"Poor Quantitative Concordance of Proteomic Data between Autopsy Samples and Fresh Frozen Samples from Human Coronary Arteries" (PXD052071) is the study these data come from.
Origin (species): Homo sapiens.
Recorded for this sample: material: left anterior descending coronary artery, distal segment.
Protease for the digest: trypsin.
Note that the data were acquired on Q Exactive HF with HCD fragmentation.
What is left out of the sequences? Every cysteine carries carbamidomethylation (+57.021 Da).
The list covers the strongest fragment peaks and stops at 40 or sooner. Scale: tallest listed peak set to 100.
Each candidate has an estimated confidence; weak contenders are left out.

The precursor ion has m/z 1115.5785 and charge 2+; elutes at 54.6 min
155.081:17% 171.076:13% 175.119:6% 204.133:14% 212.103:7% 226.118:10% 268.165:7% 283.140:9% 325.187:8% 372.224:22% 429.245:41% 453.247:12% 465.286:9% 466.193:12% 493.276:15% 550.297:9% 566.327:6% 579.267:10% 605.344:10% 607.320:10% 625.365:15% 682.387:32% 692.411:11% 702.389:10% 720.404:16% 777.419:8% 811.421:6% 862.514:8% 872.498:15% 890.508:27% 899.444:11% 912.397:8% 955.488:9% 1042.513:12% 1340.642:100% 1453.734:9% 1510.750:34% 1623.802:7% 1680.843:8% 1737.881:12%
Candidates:
1. GPLGPAGGIGLP[+15.9949]GQSGSEGPVGPAGK	moderate, 70%
Measured neutral mass: 2229.142 Da
Peaks accounted for: 204.133: y2, 372.224: y4, 429.245: y5, 625.365: y7, 682.387: y8, 811.421: y9, 955.488: y11, 1042.513: y12, 1340.642: y15, 1453.734: y16, 1510.750: y17, 1680.843: y19, 1737.881: y20, 155.081: b2, 268.165: b3, 325.187: b4, 493.276: b6, 550.297: b7, 607.320: b8, 720.404: b9, 777.419: b10, 890.508: b11, 702.389: b9-H2O, 872.498: b11-H2O, 692.411: a9, 862.514: a11, 171.076: P[+15.9949]G internal, 226.118: GPA internal, 283.140: GPAG internal, 453.247: PAGGIG internal